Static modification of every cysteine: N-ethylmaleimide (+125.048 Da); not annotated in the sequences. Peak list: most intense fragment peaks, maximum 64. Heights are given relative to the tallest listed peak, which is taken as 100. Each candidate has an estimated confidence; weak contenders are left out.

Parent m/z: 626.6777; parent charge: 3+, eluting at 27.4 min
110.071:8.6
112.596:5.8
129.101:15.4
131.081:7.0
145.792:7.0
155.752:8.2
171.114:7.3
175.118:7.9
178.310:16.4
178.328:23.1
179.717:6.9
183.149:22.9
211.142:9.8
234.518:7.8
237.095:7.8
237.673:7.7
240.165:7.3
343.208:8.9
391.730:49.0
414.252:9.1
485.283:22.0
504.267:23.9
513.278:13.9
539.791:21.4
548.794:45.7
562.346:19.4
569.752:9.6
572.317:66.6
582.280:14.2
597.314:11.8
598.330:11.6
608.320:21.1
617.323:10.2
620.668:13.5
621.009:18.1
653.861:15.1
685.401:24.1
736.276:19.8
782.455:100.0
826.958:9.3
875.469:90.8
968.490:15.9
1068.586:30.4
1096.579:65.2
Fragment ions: 175.118: y1 | 343.208: y3 | 391.730: y8++ | 414.252: y4 | 485.283: y5 | 504.267: b10-H2O++ | 513.278: b10++ | 539.791: b11-H2O++ | 548.794: b11++ | 572.317: y6 | 597.314: b12++ | 621.009: precursor-NH3+++ | 653.861: b13++ | 685.401: y7 | 782.455: y8 | 875.469: y18++ | 1068.586: a11 | 1096.579: b11
Peptide call: KPSRPSTPSSAPLSAAPAR (99%)
Modifications: none; Chemical formula: C80H136N26O26; Calculated monoisotopic mass: 1877.0119 Da; Precursor error: -0.3 ppm; Backbone bonds with an ion: 9 of 18; Observed mass: 1877.011 Da

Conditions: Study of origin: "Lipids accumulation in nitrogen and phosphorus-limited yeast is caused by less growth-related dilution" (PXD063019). The study covers Yarrowia lipolytica and Rhodotorula toruloides. Conditions of this sample: strain: IFO0880; material: cells; method: label-free data-dependent acquisition, Orbitrap Fusion Lumos. Protein cleavage by trypsin. Precursors were fragmented using HCD.